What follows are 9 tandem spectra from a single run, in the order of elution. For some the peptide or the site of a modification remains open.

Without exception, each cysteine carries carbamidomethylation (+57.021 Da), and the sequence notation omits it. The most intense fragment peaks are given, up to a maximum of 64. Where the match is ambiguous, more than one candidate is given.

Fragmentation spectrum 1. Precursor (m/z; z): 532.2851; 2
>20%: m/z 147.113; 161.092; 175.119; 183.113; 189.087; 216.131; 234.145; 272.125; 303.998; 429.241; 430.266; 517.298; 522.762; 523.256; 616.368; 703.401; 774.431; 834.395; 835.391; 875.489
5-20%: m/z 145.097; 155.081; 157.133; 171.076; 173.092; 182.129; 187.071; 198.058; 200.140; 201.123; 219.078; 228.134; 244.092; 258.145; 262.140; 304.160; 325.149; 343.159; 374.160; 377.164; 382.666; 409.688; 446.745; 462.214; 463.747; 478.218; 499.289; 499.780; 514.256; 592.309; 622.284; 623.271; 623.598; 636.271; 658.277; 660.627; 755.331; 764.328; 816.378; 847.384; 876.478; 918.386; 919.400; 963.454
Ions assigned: 216.131 [y2-H2O]; 703.401 [y7]; 429.241 [y9-H2O²⁺]; 147.113 [y1]; 875.489 [y9]; 517.298 [y5]; 774.431 [y8]; 430.266 [y4]; 161.092 [a2]; 189.087 [b2]; 272.125 [b3-H2O]; 616.368 [y6]; 234.145 [y2]; 343.159 [b4-H2O]; 171.076 [b2-H2O]; 155.081 [int. TA-H2O]; 145.097 [int. TA-CO]; 173.092 [int. TA]; 262.140 [a3]; 258.145 [int. ASV]; 499.289 [y5-H2O]
Peptide: TSTASVSPVSK
Confidence: 0.99
Error: -0.1 ppm

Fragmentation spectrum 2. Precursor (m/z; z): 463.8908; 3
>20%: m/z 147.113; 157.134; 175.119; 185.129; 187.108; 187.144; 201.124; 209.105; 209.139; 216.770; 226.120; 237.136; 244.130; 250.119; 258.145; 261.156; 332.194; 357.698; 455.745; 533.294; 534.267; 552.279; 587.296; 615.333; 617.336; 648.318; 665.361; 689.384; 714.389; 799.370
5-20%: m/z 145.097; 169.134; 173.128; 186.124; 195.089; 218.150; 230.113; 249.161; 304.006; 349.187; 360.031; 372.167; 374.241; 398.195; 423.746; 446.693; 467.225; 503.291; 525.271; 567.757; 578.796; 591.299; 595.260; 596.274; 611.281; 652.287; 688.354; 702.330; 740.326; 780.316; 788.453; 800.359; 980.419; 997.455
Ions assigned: 147.113 [y1]; 157.134 [a2]; 332.194 [y3]; 185.129 [b2]; 258.145 [y2-NH3]; 799.370 [b7]; 591.299 [y5]; 997.455 [y8]; 980.419 [y8-NH3]; 567.757 [y9²⁺]; 702.330 [y6-NH3]
Peptide: AIAHYDQQMGQK
Confidence: 0.99
Error: -0.1 ppm

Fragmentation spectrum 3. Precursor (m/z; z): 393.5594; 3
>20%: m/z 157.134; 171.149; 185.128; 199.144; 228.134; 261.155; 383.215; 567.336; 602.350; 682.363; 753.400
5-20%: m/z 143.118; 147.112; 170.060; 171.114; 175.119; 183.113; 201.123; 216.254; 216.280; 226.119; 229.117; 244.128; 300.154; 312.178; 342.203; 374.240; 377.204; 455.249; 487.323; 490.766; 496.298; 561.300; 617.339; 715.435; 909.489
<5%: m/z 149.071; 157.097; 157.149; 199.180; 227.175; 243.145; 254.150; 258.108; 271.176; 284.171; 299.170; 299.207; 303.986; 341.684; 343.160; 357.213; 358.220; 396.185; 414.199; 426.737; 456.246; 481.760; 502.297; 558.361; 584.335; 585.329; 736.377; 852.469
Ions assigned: 171.149 [a2]; 199.144 [b2]; 175.119 [y1]; 490.766 [y8²⁺]; 455.249 [y7²⁺]; 909.489 [y7]; 357.213 [b4]; 481.760 [y8-H2O²⁺]
Peptide: VVASRQYTVR
Confidence: 0.90
Error: -0.3 ppm

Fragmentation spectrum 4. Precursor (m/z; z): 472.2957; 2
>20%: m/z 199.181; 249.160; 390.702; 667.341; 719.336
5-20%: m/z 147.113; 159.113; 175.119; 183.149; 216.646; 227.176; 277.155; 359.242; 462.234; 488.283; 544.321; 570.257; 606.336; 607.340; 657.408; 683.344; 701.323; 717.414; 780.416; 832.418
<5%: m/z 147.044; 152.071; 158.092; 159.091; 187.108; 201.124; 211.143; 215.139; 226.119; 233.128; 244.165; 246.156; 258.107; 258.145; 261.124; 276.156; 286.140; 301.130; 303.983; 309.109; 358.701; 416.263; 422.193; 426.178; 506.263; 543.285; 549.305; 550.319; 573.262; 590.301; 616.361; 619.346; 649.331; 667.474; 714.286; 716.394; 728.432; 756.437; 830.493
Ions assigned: 199.181 [a2]; 717.414 [y7]; 147.113 [y1]; 227.176 [b2]; 244.165 [y2]; 616.361 [y6]; 830.493 [y8]
Peptide: ILTALTSPK
Confidence: 0.90
Error: +2.0 ppm
Looks chimeric with: GDIIQLQR [z=2] - 175.119 [y1]; 286.140 [b3]; 416.263 [y3]; 544.321 [y4]; 657.408 [y5]

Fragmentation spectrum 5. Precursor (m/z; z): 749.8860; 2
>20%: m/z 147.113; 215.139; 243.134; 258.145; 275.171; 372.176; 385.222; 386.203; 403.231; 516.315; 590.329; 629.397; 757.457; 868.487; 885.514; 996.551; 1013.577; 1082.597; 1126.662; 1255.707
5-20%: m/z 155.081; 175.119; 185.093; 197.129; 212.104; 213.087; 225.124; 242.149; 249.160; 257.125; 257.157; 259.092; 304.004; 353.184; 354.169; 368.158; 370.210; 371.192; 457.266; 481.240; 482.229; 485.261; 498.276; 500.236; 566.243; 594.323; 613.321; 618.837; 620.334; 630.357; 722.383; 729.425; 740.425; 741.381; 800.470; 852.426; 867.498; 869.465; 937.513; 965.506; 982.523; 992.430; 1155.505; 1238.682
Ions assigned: 590.329 [y12²⁺]; 1082.597 [y11]; 630.357 [y6]; 741.381 [precursor-NH3²⁺]; 800.470 [y8]; 175.119 [y1]; 618.837 [y13²⁺]; 729.425 [y7]
Peptide: FDGPPGQAVGEVVAR
Confidence: 0.90
Error: -0.1 ppm
Looks chimeric with: LEEIQQQILQQK [z=2] - 147.113 [y1]; 243.134 [b2]; 275.171 [y2]; 372.176 [b3]; 403.231 [y3]; 485.261 [b4]; 516.315 [y4]; 613.321 [b5]; 629.397 [y5]; 757.457 [y6]; 885.514 [y7]; 982.523 [b8]; 1013.577 [y8]; 1126.662 [y9]; 1255.707 [y10]

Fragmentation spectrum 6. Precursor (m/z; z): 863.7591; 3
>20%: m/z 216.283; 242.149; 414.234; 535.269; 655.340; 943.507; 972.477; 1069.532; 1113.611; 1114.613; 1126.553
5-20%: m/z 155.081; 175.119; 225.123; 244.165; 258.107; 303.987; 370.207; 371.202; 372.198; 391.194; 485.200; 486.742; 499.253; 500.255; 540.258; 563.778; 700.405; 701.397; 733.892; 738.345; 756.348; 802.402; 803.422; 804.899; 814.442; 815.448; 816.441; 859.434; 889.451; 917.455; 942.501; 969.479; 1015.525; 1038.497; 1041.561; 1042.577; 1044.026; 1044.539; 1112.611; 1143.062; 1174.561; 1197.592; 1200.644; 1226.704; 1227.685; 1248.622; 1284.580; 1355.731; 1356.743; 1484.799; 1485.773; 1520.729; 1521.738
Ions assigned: 242.149 [b2]; 1174.561 [y21²⁺]; 175.119 [y1]; 225.123 [b2-NH3]; 1197.592 [y10]; 969.479 [y8]; 540.258 [y4]
Peptide: LQGPEENAAKPEQVESQTLAM(ox)FR
Confidence: 0.60

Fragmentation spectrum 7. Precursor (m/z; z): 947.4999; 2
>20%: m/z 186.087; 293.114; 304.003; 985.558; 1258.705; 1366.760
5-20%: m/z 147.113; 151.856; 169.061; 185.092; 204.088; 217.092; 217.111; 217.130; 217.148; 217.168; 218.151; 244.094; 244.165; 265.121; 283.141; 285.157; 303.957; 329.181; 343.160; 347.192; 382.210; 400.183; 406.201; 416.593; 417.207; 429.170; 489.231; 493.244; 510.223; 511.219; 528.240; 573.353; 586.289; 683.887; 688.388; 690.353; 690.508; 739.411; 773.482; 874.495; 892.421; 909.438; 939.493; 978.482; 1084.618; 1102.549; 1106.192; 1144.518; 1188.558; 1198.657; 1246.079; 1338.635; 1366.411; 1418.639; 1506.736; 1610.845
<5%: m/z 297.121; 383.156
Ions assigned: 1366.760 [y13]; 985.558 [y9]; 186.087 [b2]; 528.240 [b5]; 1084.618 [y10]; 892.421 [b9-NH3]; 343.160 [int. QVD]; 400.183 [b4]; 169.061 [b2-NH3]; 218.151 [y2]; 147.113 [y1]; 285.157 [b3]; 909.438 [b9]; 773.482 [y7]; 347.192 [y3]; 573.353 [y5]; 244.094 [int. DQ]; 511.219 [b5-NH3]; 683.887 [y13²⁺]; 739.411 [y14-NH3²⁺]; 1198.657 [y11]; 283.141 [int. PAN]; 510.223 [b5-H2O]; 382.210 [int. PANV]; 329.181 [y3-H2O]; 383.156 [b4-NH3]
Peptide: GQVDQPANVPDSILLEAK
Confidence: 0.99
Error: +0.5 ppm

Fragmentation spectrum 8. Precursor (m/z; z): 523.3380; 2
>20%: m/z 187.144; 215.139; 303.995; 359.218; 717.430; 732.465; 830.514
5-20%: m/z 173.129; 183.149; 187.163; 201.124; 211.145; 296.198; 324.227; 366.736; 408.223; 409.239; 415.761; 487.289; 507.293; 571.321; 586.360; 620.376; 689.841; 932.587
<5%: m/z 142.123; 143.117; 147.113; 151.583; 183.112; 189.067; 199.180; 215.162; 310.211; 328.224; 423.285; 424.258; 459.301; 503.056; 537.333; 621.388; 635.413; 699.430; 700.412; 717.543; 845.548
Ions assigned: 732.465 [y6]; 201.124 [b2]; 366.736 [y6²⁺]; 487.289 [int. PIIY]; 324.227 [int. IPI]; 409.239 [y3]; 173.129 [a2]; 586.360 [int. PIIYV]; 932.587 [y8]; 296.198 [b3-H2O]; 147.113 [y1]; 845.548 [y7]; 635.413 [y5]; 183.112 [b2-H2O]; 423.285 [y7²⁺]
Peptide: LSIPIIYVK
Confidence: 0.99
Error: +3.0 ppm
Looks chimeric with: TILPLVNFK [z=2] - 215.139 [b2]; 328.224 [b3]; 408.223 [y3]; 507.293 [y4]; 620.376 [y5]; 717.430 [y6]; 830.514 [y7]

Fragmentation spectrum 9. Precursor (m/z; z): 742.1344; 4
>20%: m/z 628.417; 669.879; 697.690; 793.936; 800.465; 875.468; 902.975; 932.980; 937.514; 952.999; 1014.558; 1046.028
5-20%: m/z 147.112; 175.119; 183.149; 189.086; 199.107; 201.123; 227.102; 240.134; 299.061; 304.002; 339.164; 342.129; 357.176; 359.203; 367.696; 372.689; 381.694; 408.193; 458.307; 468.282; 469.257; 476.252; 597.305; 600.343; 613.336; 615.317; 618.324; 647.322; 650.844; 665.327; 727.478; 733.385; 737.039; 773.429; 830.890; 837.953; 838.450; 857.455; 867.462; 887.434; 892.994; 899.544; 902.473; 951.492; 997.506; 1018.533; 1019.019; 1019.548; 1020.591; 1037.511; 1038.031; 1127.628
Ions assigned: 1046.028 [y17²⁺]; 875.468 [b7]; 697.690 [y17³⁺]; 793.936 [y13²⁺]; 932.980 [y15²⁺]; 669.879 [y11²⁺]; 342.129 [int. PED]; 997.506 [y16²⁺]; 613.336 [y10²⁺]; 665.327 [b5]; 647.322 [b5-H2O]; 372.689 [b6-H2O²⁺]; 857.455 [b7-H2O]; 618.324 [int. PYFPI]; 175.119 [y1]; 1037.511 [y17-NH3²⁺]; 381.694 [b6²⁺]; 408.193 [int. PYF]; 240.134 [b2-H2O]; 867.462 [y7-NH3]
Peptide: EKPYFPIPEDYTFIQNVPLEDRVR
Confidence: 0.90
Error: +2.1 ppm

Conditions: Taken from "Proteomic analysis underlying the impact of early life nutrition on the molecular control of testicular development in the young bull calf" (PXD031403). The specimen is from Bos taurus. Conditions of this sample: material: testes parenchyma. Proteins were cut into peptides with trypsin. Instrument: Q Exactive, HCD.